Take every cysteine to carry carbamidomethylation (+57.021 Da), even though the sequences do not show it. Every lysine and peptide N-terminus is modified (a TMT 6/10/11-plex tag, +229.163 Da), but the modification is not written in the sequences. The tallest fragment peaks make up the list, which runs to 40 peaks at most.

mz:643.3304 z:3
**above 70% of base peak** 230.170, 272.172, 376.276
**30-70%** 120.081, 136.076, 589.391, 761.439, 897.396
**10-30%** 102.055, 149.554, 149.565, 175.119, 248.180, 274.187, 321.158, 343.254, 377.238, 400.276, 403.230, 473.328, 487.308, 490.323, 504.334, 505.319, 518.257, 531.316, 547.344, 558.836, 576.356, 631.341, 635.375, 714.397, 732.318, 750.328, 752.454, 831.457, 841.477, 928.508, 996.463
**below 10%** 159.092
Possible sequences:
1. FLVYVANFDENDPR 90%
Modifications: only the fixed ones; Molecular formula: C86[13C]4H131N20[15N]O26; Error: +0.8 ppm; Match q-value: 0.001; Measured neutral mass: 1926.969 Da
Marked peaks: [(102.055, "Imm-E"), (120.081, "Imm-F"), (136.076, "Imm-Y"), (175.119, "y1"), (230.170, "whole tag"), (272.172, "y2"), (377.238, "b1"), (490.323, "b2"), (589.391, "b3"), (752.454, "b4")]
Likely interfering peptide: ESGCSFVLALMQK (3+, m/z 643.35): y1 376.276, y2 504.334, y3 635.375, b5 750.328, b6 897.396, b7 996.463

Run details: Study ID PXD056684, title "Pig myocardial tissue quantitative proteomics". The sample comes from Sus scrofa domesticus. Recorded for this sample: strain: Large White; material: myocardial tissue. The protease here was trypsin. Spectra were recorded on Orbitrap Fusion using HCD fragmentation.